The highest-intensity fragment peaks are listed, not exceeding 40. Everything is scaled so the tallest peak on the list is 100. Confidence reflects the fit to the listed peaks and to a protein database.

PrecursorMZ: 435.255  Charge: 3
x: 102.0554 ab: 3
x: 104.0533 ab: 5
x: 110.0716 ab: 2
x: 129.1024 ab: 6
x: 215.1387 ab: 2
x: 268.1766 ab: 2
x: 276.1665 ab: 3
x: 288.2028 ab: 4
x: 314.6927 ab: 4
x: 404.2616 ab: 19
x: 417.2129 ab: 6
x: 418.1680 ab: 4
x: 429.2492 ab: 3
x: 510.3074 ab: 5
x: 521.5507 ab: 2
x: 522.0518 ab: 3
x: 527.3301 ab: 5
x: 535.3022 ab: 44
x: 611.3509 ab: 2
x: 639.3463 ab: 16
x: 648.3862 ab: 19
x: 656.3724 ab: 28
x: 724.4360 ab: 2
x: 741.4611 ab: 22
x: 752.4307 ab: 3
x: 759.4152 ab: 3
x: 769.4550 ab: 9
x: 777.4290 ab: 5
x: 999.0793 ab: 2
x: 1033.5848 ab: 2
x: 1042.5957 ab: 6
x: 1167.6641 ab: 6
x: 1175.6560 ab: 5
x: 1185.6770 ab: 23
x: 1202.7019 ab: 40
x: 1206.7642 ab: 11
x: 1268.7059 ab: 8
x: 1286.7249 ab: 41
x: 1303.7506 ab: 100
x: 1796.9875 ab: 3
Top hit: KRLEEIMKRT (0.75); else KRIEEIMKRT (0.25)
Mass alone cannot separate the I and L versions.
Precursor neutral mass: 1302.743 Da
What each peak is for the first candidate:
x: 102.0554 ab: 3 ion: y1-H2O
x: 104.0533 ab: 5 ion: imm. M
x: 110.0716 ab: 2 ion: unknown
x: 129.1024 ab: 6 ion: unknown
x: 215.1387 ab: 2 ion: unknown
x: 268.1766 ab: 2 ion: b2-NH3
x: 276.1665 ab: 3 ion: y2
x: 288.2028 ab: 4 ion: unknown
x: 314.6927 ab: 4 ion: unknown
x: 404.2616 ab: 19 ion: y3
x: 417.2129 ab: 6 ion: unknown
x: 418.1680 ab: 4 ion: unknown
x: 429.2492 ab: 3 ion: p-H2O+++
x: 510.3074 ab: 5 ion: b4-NH3
x: 521.5507 ab: 2 ion: unknown
x: 522.0518 ab: 3 ion: unknown
x: 527.3301 ab: 5 ion: b4
x: 535.3022 ab: 44 ion: y4
x: 611.3509 ab: 2 ion: unknown
x: 639.3463 ab: 16 ion: b5-NH3
x: 648.3862 ab: 19 ion: y5
x: 656.3724 ab: 28 ion: b5
x: 724.4360 ab: 2 ion: unknown
x: 741.4611 ab: 22 ion: a6
x: 752.4307 ab: 3 ion: b6-NH3
x: 759.4152 ab: 3 ion: y6-H2O
x: 769.4550 ab: 9 ion: b6
x: 777.4290 ab: 5 ion: y6
x: 999.0793 ab: 2 ion: unknown
x: 1033.5848 ab: 2 ion: unknown
x: 1042.5957 ab: 6 ion: unknown
x: 1167.6641 ab: 6 ion: b9-NH3
x: 1175.6560 ab: 5 ion: y9
x: 1185.6770 ab: 23 ion: unknown
x: 1202.7019 ab: 40 ion: unknown
x: 1206.7642 ab: 11 ion: unknown
x: 1268.7059 ab: 8 ion: unknown
x: 1286.7249 ab: 41 ion: unknown
x: 1303.7506 ab: 100 ion: p
x: 1796.9875 ab: 3 ion: unknown

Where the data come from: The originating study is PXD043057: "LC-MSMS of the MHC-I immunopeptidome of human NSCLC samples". Origin (species): Homo sapiens. Proteogenomic study of the MHC class I immunopeptidome of primary non-small cell lung cancer tumors, using sample-specific RNA-seq databases to identify MHC I-associated peptides and classify them as mutated or unmutated tumor antigens. All runs are tumor samples from individual patients, some injected twice, with no treatment or control groups. Sample conditions: material: lung tumor tissue; clinical group: non-small cell lung carcinoma; extract: MHC class I immunoprecipitation (W6/32), eluted peptides. Measurement was carried out with no protease digestion. Recorded on orbitrap.